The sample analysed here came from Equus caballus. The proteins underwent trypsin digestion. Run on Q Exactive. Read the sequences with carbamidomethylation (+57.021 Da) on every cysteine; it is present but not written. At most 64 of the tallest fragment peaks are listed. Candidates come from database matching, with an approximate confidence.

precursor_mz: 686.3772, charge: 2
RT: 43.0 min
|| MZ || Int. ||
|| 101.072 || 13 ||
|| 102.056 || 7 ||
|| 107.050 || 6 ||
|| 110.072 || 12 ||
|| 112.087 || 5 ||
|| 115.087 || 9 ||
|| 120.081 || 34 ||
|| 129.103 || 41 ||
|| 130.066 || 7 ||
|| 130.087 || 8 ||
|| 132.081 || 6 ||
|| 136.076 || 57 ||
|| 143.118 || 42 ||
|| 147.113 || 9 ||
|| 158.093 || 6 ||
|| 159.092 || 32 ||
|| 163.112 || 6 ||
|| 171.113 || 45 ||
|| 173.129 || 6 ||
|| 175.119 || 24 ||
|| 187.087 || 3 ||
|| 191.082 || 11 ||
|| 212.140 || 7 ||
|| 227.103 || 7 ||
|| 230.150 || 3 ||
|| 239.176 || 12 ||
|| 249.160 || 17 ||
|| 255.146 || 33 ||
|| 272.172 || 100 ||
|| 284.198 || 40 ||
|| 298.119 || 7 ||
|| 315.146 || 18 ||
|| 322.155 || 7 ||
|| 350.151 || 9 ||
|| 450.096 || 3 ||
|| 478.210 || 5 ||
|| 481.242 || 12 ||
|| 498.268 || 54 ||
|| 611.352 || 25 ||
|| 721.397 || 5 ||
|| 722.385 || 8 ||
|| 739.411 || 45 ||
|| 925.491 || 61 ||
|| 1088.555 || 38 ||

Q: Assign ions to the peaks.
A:
175.119 y1 +R
272.172 y2 +P
498.268 y4 +PE
611.352 y5 +L
739.411 y6 +Q
925.491 y7 +W
1088.555 y8 +Y
171.113 b2 +GL
284.198 b3 +L
158.093 y1-NH3
255.146 y2-NH3
481.242 y4-NH3
721.397 y6-H2O
722.385 y6-NH3
143.118 a2
227.103 int. PE
315.146 int. WQ
322.155 int. YW-CO
350.151 int. YW
478.210 int. YWQ
101.072 immonium Q
102.056 immonium E
112.087 immonium R-NH3
136.076 immonium Y
159.092 immonium W

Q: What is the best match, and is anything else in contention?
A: GLLYWQLPEPR
Confidence: 99%
Next best: none